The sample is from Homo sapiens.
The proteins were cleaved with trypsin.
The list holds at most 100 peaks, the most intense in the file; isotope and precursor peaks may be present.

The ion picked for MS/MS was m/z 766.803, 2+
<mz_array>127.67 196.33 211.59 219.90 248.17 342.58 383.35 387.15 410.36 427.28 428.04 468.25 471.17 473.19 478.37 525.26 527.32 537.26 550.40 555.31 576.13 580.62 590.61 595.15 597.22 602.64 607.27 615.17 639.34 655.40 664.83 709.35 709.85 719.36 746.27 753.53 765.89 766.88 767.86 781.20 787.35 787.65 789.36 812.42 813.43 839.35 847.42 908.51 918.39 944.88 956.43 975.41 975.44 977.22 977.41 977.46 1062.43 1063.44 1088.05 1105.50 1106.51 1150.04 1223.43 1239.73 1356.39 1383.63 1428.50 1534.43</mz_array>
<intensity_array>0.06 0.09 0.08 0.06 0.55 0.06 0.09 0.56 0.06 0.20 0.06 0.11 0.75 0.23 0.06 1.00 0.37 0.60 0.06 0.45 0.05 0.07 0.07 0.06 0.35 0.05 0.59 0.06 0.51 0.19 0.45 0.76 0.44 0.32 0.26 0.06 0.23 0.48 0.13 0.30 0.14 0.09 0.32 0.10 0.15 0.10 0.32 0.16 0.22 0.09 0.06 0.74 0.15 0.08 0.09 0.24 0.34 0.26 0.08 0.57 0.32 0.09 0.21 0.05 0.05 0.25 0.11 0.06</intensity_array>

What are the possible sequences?
1. Y[Phospho]VQSGMMMSQYK (confident, 99%)

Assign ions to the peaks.
525.26: y4, 787.35: y6 +MM, 918.39: y7 +M, 975.41: y8 +G, 1062.43: y9 +S, 471.17: b3 +Y[Phospho]VQ, 746.27: b6 +SGM, 1223.43: b10, 597.22: b5-H2O, 1063.44: y9+i